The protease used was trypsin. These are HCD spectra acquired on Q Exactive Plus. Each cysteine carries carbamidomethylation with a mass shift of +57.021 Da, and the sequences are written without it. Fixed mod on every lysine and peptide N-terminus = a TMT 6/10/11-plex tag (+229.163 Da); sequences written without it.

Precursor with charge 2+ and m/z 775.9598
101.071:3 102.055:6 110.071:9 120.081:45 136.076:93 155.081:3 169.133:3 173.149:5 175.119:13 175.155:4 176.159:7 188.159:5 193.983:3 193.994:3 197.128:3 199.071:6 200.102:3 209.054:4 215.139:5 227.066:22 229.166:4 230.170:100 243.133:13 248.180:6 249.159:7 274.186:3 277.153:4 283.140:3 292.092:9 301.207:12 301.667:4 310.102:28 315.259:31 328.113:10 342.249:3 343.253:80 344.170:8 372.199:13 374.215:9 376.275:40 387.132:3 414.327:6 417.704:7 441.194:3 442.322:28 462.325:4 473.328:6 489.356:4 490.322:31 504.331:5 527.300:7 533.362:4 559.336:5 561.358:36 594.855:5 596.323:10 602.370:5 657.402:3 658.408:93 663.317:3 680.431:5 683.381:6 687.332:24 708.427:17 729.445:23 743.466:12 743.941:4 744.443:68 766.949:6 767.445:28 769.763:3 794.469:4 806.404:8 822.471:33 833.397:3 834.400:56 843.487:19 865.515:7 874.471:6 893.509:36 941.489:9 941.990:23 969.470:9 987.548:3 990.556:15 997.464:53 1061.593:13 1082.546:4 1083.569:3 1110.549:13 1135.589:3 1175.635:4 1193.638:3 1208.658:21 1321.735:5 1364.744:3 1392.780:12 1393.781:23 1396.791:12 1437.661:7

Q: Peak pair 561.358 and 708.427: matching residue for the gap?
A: The residue matching the gap of 147.069 is phenylalanine (F), residue mass 147.068.

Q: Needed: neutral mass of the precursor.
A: That works out to 1549.905 Da: (m/z − 1.00728) × 2.

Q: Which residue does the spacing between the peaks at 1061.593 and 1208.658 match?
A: The match is phenylalanine (F): gap 147.065, residue mass 147.068.

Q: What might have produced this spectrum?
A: LFAFNAPGQK (confidence 0.99)

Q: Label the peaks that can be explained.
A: immonium Q at 101.071 | immonium F at 120.081 | cleaved tag at 230.170 | NAP internal at 283.140 | a1 at 315.259 | b1 at 343.253 | y1 at 376.275 | a2 at 462.325 | b2 at 490.322 | y2 at 504.331 | a3 at 533.362 | b3 at 561.358 | y9-NH3++ at 596.323 | y4 at 658.408 | a4 at 680.431 | b4 at 708.427 | y5 at 729.445 | precursor-H2O++ at 766.949 | precursor-NH3++ at 767.445 | b5 at 822.471 | y6 at 843.487 | a6 at 865.515 | b6 at 893.509 | b7 at 990.556 | y8 at 1061.593 | b9 at 1175.635 | y9 at 1208.658

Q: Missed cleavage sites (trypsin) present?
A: It has none.

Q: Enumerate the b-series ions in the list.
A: b1, b2, b3, b4, b5, b6, b7 and b9.

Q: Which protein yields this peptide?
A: Lipoprotein (E8L03_05390, A0ABX6NCU0), residues 182 to 191 (not unique: other genes encoding it, 1).

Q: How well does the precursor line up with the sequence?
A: The calculated value is m/z 775.9584, and the resulting error is +1.8 ppm.